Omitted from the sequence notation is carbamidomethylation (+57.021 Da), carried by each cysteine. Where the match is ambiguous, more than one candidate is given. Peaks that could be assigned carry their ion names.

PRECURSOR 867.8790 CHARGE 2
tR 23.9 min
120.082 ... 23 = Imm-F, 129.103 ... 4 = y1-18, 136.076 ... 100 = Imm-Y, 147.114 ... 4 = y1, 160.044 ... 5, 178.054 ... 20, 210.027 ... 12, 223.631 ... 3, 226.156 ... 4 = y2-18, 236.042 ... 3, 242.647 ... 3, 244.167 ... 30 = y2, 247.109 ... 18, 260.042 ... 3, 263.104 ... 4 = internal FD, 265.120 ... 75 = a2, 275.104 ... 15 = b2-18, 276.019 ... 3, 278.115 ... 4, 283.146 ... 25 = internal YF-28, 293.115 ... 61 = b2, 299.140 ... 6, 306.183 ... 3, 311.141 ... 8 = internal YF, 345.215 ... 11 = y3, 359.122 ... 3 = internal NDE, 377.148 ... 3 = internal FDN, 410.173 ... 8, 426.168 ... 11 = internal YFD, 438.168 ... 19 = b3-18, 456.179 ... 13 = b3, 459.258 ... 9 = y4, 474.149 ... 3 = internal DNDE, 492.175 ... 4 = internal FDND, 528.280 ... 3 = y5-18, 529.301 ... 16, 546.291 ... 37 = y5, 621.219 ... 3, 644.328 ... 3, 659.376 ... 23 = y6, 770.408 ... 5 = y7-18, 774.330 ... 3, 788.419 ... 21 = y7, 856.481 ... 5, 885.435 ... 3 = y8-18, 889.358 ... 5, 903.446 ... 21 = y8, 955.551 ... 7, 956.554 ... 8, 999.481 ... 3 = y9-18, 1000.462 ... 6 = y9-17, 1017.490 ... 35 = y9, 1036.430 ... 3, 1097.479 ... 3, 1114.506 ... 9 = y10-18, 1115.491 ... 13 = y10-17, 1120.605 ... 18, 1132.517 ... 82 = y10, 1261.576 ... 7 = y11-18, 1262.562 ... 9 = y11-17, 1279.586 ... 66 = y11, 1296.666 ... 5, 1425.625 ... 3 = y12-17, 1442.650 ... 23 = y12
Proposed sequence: EYYFDNDELSNTPK - firm
Mods: none
Chemical formula: C77H107N17O29
Calculated mass: 1733.7421 Da
Precursor error: +0.8 ppm
Bonds covered: 12 of 13
Neutral mass: 1733.743 Da

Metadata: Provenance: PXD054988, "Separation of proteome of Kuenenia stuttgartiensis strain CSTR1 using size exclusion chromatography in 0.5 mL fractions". Sample source (organism): Candidatus Kuenenia stuttgartensis. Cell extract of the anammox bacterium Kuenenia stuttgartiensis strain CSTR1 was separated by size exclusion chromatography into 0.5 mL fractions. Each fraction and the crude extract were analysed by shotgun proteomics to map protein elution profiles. Proteins were digested with trypsin. Instrument: Orbitrap Fusion; fragmentation: HCD.